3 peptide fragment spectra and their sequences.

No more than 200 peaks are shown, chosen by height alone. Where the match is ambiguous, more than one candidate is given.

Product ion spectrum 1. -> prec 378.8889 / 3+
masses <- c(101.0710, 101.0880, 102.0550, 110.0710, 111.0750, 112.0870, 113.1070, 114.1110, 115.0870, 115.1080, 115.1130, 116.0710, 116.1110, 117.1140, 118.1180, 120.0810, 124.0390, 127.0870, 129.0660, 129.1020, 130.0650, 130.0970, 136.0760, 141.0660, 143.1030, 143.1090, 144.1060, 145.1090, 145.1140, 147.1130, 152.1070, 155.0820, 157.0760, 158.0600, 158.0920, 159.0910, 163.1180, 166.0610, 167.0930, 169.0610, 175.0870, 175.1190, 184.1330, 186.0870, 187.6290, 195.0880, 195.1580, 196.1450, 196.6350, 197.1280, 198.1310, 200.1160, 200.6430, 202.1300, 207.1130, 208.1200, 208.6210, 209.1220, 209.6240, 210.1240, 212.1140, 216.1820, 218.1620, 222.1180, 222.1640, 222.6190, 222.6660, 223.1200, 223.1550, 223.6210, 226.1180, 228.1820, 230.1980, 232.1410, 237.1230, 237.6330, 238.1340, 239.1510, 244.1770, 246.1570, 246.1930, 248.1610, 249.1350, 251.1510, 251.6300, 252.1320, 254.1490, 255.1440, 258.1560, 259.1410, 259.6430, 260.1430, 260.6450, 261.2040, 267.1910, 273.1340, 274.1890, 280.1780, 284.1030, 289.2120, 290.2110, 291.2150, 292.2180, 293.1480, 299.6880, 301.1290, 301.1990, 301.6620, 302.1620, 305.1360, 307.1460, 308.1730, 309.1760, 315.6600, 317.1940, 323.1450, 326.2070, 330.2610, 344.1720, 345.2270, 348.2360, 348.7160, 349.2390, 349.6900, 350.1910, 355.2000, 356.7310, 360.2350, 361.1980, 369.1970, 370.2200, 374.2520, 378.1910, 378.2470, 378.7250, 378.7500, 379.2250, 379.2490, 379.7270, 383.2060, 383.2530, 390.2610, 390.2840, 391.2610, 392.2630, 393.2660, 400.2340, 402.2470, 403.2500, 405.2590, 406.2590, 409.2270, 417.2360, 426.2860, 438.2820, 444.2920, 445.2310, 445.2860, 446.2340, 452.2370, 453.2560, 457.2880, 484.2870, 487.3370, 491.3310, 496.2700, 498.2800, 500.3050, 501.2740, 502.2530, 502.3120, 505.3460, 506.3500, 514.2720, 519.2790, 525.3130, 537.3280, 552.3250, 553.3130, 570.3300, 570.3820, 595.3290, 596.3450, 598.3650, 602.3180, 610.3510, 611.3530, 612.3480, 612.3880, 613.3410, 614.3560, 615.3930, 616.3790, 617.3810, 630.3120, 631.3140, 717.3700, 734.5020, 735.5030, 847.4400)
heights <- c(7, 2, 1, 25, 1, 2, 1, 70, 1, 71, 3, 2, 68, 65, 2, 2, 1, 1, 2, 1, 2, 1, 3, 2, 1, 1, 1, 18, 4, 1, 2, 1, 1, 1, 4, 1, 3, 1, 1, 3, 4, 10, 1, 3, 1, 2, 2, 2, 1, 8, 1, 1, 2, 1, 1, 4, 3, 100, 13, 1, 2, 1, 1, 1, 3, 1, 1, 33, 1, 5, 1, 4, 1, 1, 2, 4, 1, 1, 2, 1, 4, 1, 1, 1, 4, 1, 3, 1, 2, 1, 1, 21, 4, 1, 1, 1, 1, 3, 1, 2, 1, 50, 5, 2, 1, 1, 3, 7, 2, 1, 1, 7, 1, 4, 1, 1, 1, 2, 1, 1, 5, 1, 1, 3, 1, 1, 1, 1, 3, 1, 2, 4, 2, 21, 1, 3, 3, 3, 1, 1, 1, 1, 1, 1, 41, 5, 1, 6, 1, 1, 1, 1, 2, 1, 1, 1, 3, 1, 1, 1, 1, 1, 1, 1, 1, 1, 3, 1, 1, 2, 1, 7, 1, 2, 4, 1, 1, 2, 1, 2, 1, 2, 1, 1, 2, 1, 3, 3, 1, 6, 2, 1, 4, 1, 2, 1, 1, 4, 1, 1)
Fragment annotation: imm. Q (101.0710), imm. H (110.0710), imm. H iso1 (111.0750), reporter ion (114.1110), reporter ion (115.1080), reporter ion (115.1130), reporter ion (116.1110), reporter ion (117.1140), reporter ion iso1 (118.1180), imm. Y (136.0760), cleaved tag (145.1090), y2-H2O++ (187.6290), y2++ (196.6350), b2++ (223.1200), b2++ iso1 (223.6210), b3++ (251.6300), b3++ iso1 (252.1320), y1-NH3 (274.1890), a1 (280.1780), y1 (291.2150), y1 iso1 (292.2180), b4-NH3++ (307.1460), b1 (308.1730), b1 iso1 (309.1760), b4++ (315.6600), int HGQ (323.1450), y2-H2O (374.2520), y2 (392.2630), y2 iso1 (393.2660), a2 (417.2360), b2 (445.2310), b2 iso1 (446.2340), y3-H2O (487.3370), b3 (502.2530), y3 (505.3460), y3 iso1 (506.3500), a4 (602.3180), y4-H2O (615.3930), y4-NH3 (616.3790), y4-NH3 iso1 (617.3810), b4 (630.3120), b4 iso1 (631.3140)
Leading candidate: (itraq4)-YHGQLTK(itraq4) (confidence 0.99)
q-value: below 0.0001
From protein: Carnitine O-palmitoyltransferase 2, mitochondrial (Cpt2, P52825)
Measured neutral mass: 1133.645 Da

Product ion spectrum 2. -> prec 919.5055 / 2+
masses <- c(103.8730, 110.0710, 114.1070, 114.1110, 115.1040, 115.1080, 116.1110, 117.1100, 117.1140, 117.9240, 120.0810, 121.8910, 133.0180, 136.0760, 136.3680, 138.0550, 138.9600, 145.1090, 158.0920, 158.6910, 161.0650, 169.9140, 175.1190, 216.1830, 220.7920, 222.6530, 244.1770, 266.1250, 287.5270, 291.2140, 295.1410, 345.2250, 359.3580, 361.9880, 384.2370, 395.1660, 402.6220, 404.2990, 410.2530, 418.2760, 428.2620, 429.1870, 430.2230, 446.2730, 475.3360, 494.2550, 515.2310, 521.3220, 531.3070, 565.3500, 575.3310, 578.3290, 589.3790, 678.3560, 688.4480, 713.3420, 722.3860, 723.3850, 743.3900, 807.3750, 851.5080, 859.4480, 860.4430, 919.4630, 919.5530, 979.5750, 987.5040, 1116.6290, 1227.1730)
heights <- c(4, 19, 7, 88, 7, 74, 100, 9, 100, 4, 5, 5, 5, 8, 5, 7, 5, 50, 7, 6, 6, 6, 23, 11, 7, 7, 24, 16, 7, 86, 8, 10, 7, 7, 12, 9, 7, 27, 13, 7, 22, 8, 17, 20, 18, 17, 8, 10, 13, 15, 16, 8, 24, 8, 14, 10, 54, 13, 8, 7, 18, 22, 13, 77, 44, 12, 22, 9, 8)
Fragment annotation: imm. H (110.0710), reporter ion (114.1070), reporter ion (114.1110), reporter ion (115.1040), reporter ion (115.1080), reporter ion (116.1110), reporter ion (117.1100), reporter ion (117.1140), imm. F (120.0810), imm. Y (136.0760), cleaved tag (145.1090), a1 (216.1830), b1 (244.1770), int HQ (266.1250), y1 (291.2140), b2 (345.2250), int EHQ (395.1660), y2 (404.2990), a3 (418.2760), b3-H2O (428.2620), int HQY (429.1870), b6++ (430.2230), b3 (446.2730), y3 (475.3360), b7++ (494.2550), b4-H2O (575.3310), y4 (589.3790), y5 (688.4480), b5 (722.3860), b5 iso1 (723.3850), y6 (851.5080), b6 (859.4480), y7 (979.5750), b7 (987.5040), y8 (1116.6290)
Leading candidate: (itraq4)-VTTFEHQYVNAIK(itraq4) (confidence 0.99)
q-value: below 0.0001
From protein: Guanine nucleotide-binding protein subunit alpha-11 (Gna11, P21278)
Measured neutral mass: 1836.996 Da

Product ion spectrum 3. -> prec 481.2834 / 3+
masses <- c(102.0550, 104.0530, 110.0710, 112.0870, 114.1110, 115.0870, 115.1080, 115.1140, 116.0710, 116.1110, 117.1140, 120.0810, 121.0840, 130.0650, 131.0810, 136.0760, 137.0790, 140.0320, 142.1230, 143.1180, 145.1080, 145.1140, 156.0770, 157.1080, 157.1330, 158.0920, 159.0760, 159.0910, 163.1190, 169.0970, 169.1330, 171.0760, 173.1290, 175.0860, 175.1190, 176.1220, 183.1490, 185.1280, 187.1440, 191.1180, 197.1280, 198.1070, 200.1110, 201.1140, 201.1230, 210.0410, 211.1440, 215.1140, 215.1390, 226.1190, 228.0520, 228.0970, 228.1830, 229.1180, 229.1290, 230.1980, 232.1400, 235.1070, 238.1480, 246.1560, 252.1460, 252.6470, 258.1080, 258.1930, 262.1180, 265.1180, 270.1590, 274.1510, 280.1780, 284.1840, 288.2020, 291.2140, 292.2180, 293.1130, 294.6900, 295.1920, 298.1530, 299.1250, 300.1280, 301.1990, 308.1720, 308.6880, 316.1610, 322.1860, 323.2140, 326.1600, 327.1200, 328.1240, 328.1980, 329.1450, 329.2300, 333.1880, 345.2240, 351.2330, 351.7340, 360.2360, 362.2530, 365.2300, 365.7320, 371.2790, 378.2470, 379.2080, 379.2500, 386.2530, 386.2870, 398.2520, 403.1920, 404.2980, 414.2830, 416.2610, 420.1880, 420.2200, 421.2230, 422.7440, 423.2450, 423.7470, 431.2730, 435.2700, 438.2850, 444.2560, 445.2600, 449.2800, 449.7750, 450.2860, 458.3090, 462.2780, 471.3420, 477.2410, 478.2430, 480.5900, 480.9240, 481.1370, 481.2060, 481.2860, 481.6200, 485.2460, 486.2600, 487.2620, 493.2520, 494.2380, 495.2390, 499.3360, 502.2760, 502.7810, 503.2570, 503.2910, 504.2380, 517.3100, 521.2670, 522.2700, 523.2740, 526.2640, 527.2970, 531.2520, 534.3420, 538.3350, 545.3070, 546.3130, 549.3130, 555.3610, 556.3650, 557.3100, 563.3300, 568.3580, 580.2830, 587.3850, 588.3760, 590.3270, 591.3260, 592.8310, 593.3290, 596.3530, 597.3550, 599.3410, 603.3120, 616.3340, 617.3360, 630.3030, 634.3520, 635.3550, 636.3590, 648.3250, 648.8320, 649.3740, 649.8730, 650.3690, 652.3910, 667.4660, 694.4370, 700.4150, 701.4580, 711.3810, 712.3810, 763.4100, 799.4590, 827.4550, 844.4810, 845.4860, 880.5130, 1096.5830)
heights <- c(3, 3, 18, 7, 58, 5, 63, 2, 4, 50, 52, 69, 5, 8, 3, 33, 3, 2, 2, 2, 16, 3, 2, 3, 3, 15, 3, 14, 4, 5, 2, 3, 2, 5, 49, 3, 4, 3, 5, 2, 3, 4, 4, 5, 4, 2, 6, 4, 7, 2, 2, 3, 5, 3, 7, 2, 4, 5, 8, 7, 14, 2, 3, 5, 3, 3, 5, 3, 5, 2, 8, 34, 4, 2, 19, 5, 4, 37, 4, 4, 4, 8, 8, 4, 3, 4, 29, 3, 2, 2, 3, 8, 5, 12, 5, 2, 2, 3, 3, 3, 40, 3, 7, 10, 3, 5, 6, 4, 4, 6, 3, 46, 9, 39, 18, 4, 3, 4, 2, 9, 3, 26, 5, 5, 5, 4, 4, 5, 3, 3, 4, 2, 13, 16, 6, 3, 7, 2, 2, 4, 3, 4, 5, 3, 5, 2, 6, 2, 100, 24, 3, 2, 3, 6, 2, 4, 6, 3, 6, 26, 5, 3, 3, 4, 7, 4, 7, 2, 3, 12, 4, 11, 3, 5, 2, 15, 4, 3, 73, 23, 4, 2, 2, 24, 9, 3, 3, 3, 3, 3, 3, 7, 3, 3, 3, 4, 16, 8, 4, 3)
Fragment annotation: imm. E (102.0550), imm. R-NH3 (112.0870), reporter ion (114.1110), reporter ion (115.1080), reporter ion (115.1140), reporter ion (116.1110), reporter ion (117.1140), cleaved tag (145.1080), y1-H2O (157.1080), y1-NH3 (158.0920), imm. W (159.0910), y1 (175.1190), y1 iso1 (176.1220), y2-NH3 (215.1140), a1 (230.1980), y2 (232.1400), b1 (258.1930), y3-NH3 (328.1980), b2 (329.2300), y3 (345.2240), b3-H2O (398.2520), b3 (416.2610), y7++ (449.2800), y4 (458.3090), precursor+++ (481.2860), precursor+++ iso1 (481.6200), a4 (517.3100), b4-H2O (527.2970), y5-NH3 (538.3350), b4 (545.3070), b4 iso1 (546.3130), b8++ (549.3130), y5 (555.3610), y5 iso1 (556.3650), y9++ (557.3100), y10++ (592.8310), y10++ iso1 (593.3290), y6-NH3 (694.4370), y7-NH3 (880.5130), y9-NH3 (1096.5830)
Leading candidate: (itraq4)-LASEWRPLLGR (confidence 0.99)
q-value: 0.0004
From protein: tRNA (32-2'-O)-methyltransferase regulator THADA (Thada, A8C756)
Measured neutral mass: 1440.828 Da

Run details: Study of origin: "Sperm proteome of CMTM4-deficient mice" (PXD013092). The sample material stems from Mus musculus. The sample: material: sperm; itraq mix: Cmtm4 knockout and wild type. Digestion: trypsin. Mass spectrometer used: Q Exactive.